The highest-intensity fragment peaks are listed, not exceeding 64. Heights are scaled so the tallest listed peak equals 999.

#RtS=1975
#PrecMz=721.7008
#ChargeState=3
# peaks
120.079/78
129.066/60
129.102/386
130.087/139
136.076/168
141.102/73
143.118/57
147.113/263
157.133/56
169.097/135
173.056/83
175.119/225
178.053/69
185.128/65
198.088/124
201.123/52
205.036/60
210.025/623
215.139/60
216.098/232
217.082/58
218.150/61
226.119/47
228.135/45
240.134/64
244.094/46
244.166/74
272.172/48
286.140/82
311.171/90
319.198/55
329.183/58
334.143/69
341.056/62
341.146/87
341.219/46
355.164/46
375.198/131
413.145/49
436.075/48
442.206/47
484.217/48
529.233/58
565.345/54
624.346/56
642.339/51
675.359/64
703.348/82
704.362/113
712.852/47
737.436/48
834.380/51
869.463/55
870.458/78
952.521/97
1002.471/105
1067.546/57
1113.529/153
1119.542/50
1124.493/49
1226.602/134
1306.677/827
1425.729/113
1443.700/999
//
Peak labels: y1 +R (175.119) | y5 (624.346) | y6 +L (737.436) | y8 +NT (952.521) | y9 +D (1067.546) | y12 +PAA (1306.677) | b2 +NT (216.098) | b3 +L (329.183) | b2-H2O (198.088) | b3-H2O (311.171) | PAA internal (240.134) | PAAD internal (355.164) | imm Y (136.076)
Call: NTLSGGGGNVPAADNTLGTKYR, 0.90
Formula: C90H147N29O33
Calculated monoisotopic mass: 2162.0716 Da
Cleavages seen: 8 of 21
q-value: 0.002
Source protein: IPTL-CTERM protein sorting domain-containing protein (MELA_00855, A0A564ZIL9)
Protein's organism: Candidatus Methylomirabilis

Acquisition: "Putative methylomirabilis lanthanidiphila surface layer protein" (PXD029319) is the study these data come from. In terms of species, the sample is from Candidatus Methylomirabilis lanthanidiphila. Experimental condition: material: enriched S-layer patches from bioreactor enrichment culture; medium: nitrite mineral medium with methane; extract: S-layer enrichment (SDS boiling, ultracentrifugation). Digestion of the proteins employed trypsin. Acquisition was done on Q Exactive.